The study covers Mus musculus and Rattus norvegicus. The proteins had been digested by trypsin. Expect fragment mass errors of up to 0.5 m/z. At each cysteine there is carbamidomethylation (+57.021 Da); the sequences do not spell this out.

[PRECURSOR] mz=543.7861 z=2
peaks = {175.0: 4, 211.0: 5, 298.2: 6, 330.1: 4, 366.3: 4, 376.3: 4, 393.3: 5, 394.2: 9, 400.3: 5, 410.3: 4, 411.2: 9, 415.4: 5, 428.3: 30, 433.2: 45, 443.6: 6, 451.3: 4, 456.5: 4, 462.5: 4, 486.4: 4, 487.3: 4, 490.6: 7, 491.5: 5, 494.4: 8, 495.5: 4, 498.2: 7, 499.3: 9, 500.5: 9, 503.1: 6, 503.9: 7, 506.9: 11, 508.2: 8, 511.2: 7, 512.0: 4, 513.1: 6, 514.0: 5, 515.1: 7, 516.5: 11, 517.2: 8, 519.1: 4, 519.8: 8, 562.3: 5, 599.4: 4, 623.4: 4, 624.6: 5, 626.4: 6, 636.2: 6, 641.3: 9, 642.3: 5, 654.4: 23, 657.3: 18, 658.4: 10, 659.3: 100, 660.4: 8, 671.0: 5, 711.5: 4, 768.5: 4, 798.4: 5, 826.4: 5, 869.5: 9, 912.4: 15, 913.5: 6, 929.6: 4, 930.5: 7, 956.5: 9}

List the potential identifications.
LSARPEGGSGR
Confidence: high, 99%
Other contenders: none

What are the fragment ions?
659.3 y(7), 433.2 y(5), 428.3 b(4), 654.4 b(6), 912.4 b(10), 641.3 y(7)-18, 869.5 y(9)-17, 956.5 y(10)-17, 411.2 b(4)-17, 660.4 y(7)+i, 508.2 b(5)-17, 913.5 b(10)+i, 626.4 a(6), 400.3 a(4), 562.3 y(6), 798.4 y(8)-17, 768.5 b(8), 376.3 y(4), 410.3 b(4)-18, 330.1 y(7)^2, 711.5 b(7)

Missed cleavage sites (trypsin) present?
Count: 0.

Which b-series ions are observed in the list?
b4, b6, b7, b8 and b10.

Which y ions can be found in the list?
y4, y5, y6 and y7.

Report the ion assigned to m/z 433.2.
You are looking at y(5) at m/z 433.2, which corresponds to the last 5 residues (GGSGR), charge 1+.